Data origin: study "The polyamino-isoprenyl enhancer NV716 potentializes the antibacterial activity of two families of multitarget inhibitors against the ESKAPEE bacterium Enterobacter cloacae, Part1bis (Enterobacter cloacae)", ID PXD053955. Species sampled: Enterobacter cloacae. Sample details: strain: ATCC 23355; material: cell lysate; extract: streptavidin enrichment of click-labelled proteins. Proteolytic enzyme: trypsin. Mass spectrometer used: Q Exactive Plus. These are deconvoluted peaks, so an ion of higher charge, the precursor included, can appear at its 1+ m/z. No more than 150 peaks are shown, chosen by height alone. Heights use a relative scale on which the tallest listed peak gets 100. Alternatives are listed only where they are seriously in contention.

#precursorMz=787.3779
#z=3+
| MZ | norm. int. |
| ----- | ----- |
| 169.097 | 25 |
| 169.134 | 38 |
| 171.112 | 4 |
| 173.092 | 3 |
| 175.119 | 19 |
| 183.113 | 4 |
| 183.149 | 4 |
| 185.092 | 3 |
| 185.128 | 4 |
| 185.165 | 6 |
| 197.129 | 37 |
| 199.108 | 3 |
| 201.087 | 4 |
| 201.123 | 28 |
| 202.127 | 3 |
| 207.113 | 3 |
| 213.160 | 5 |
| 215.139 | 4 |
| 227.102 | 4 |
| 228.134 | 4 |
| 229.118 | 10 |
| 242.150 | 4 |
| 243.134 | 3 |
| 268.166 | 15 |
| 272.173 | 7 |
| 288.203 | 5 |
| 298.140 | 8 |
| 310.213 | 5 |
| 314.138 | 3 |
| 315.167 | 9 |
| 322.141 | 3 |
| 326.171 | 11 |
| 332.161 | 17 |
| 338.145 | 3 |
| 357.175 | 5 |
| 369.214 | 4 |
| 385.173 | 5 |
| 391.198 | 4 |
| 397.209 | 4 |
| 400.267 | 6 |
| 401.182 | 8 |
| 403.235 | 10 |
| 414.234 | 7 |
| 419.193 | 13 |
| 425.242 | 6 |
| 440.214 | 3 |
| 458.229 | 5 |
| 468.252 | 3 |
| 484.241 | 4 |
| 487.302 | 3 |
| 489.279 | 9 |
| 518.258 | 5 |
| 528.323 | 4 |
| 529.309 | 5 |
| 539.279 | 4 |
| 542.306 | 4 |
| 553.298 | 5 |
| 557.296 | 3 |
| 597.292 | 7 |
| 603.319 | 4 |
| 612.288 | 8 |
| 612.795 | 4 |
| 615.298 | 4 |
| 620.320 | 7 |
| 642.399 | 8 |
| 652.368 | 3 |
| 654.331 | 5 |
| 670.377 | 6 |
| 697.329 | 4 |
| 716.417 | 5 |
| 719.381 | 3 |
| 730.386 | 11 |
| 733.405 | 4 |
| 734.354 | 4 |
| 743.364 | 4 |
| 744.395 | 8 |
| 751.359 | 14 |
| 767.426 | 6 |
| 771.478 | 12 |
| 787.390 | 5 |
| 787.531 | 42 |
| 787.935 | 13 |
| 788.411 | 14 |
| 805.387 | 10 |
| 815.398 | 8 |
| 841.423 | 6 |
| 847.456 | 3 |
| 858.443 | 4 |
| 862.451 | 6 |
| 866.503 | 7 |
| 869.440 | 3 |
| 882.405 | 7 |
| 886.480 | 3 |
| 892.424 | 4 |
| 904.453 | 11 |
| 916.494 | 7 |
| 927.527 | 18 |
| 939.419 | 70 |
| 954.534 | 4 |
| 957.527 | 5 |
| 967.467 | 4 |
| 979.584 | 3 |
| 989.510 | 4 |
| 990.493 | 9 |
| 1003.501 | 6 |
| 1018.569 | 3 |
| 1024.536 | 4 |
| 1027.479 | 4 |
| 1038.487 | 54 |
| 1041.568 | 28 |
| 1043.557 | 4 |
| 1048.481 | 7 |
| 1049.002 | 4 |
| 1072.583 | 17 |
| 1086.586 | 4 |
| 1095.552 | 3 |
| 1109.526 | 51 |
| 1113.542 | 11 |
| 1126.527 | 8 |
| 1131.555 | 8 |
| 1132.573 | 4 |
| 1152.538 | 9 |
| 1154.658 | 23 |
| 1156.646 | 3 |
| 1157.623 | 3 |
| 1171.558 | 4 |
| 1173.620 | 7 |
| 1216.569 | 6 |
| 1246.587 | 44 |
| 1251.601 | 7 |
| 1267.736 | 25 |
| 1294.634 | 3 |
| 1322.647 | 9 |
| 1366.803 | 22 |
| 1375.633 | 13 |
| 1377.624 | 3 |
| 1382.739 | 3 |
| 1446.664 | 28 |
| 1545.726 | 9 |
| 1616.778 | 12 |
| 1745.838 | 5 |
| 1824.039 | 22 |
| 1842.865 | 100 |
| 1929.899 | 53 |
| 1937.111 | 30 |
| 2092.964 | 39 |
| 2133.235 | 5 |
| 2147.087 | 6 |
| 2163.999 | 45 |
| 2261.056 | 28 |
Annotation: y1 +R 175.119 | y4 +SLN 489.279 | y5 +M 620.320 | y6 +M 751.359 | y7 +M 882.405 | y8 +G 939.419 | y9 +V 1038.487 | y10 +A 1109.526 | y11 +H 1246.587 | y12 +E 1375.633 | y13 +A 1446.664 | y14 +V 1545.726 | y15 +A 1616.778 | y17 +PE 1842.865 | y18 +S 1929.899 | y19 +Y 2092.964 | y20 +A 2163.999 | y21 +P 2261.056 | b2 +VP 197.129 | b3 +A 268.166 | b5 +YS 518.258 | b8 +PEA 815.398 | b12 1251.601 | b13 +A 1322.647 | b16++ +VGM 805.387 | b20-H2O++ 1027.479 | a2 169.134 | PA internal 169.097 | AV internal 171.112 | EA-CO internal 173.092 | SL-H2O internal 183.113 | SP internal 185.092 | PE-CO internal 199.108 | EA internal 201.087 | SL internal 201.123 | PE internal 227.102 | LN internal 228.134 | AVA internal 242.150 | PEA internal 298.140 | SLN internal 315.167 | AYS internal 322.141 | PAY internal 332.161 | AEH internal 338.145 | SPEA internal 385.173 | PEAV internal 397.209 | PAYS internal 419.193 | PEAVAE internal 597.292 | SL internal iso1 202.127
ID: VPAYSPEAVAEHAVGMMMSLNR
Assignment confidence: 99%
Mods: none
Elemental formula: C101H162N28O31S3
Calculated mass: 2359.1123 Da
Error: -0.2 ppm
Explained intensity: 55%
Bonds covered: 18 of 21
Observed mass: 2359.112 Da
Order not fixed by the main ion series: P6-E7, S19-N21